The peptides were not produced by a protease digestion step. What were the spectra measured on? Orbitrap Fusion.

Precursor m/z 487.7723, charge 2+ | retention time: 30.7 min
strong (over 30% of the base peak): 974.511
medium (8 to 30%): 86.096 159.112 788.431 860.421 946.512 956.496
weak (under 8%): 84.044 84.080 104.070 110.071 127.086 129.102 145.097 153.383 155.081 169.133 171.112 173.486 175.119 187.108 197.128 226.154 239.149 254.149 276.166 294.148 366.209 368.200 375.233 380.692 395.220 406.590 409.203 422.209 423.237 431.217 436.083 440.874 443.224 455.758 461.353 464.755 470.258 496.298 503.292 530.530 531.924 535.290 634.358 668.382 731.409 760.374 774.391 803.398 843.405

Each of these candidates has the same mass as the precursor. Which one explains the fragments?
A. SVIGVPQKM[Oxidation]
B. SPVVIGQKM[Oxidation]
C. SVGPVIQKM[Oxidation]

C, SVGPVIQKM[Oxidation].

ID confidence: 99%
Fragment assignments: Imm-Q-NH3 at 84.044 | Imm-K-NH3 at 84.080 | Imm-L/I at 86.096 | a2 at 159.112 | b2 at 187.108 | int. VGP at 254.149 | y2 at 294.148 | y6^2 at 366.209 | y3 at 422.209 | y4 at 535.290 | y5 at 634.358 | y6 at 731.409 | y7 at 788.431